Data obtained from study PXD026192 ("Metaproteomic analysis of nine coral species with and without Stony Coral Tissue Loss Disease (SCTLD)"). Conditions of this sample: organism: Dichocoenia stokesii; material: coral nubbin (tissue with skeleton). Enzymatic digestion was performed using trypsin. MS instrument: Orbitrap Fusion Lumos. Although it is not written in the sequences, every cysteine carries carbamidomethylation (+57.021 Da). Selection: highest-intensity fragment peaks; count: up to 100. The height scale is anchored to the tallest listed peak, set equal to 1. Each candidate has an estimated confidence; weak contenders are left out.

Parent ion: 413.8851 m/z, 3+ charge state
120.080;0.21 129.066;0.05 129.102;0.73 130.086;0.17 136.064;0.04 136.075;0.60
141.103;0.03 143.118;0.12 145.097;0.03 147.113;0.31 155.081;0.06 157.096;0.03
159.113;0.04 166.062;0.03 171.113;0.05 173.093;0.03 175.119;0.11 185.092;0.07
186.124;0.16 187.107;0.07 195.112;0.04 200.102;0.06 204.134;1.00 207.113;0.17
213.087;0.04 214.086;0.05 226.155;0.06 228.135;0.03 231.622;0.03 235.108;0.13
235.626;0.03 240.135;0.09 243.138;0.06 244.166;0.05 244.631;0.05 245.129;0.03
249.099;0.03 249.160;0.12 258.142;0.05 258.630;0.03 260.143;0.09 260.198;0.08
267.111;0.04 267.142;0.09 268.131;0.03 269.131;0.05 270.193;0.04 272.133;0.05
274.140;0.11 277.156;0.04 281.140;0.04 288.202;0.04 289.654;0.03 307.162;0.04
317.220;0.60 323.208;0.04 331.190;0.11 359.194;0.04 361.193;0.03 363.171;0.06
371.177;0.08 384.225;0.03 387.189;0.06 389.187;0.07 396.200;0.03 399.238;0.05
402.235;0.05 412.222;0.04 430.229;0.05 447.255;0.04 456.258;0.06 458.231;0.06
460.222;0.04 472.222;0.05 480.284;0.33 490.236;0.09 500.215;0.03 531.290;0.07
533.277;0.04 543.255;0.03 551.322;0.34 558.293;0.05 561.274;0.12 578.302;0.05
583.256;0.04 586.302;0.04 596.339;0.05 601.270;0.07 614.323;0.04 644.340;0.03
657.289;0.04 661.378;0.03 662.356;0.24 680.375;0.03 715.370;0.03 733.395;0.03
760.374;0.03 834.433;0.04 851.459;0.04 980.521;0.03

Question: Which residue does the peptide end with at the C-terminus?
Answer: Lysine, K.

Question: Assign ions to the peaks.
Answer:
129.10,y1-18
130.09,y1-17
136.08,imm. Y
143.12,internal-LG-28
145.10,internal-TA-28
147.11,y1
155.08,internal-TA-18
159.11,y3^2
171.11,internal-LG
173.09,internal-TA
186.12,y2-18
187.11,y2-17
200.10,internal-AQ
204.13,y2
207.11,internal-AY-28
235.11,internal-AY
249.16,internal-YL-28
260.14,b2
272.13,b5-18^2
277.16,internal-YL
281.14,b5^2
317.22,y3
359.19,internal-KET
361.19,a3
371.18,b3-18
389.19,b3
430.23,internal-KETA
472.22,b4-18
480.28,y4
490.24,b4
533.28,a5
543.26,b5-18
551.32,y5
561.27,b5
662.36,y6-17
733.40,y7-17
760.37,b7
834.43,y8-17
851.46,y8
980.52,y9

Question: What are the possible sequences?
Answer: MKETAQAYLGK
Conf.: 99%
Lower-ranked matches: none in contention

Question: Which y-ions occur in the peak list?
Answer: y1, y2, y3, y4, y5, y8 and y9.